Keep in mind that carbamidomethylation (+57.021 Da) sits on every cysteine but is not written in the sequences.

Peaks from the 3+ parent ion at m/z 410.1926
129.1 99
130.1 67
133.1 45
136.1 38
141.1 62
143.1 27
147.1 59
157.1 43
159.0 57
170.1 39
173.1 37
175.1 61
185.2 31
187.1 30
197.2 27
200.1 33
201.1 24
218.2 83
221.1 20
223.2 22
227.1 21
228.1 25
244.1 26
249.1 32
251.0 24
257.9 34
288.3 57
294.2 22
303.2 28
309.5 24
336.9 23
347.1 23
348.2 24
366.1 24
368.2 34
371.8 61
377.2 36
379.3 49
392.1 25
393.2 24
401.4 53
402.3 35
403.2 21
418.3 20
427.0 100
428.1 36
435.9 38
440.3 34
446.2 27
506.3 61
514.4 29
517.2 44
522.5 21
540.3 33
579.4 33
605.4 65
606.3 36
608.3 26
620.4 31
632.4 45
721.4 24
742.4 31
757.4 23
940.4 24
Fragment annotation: no ion series assigned
Sequences that fit: none found

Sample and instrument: Proteolysis was carried out with trypsin. Tandem mass spectra were obtained on Orbitrap Fusion by means of HCD fragmentation. Expect fragment mass errors of up to 0.5 m/z.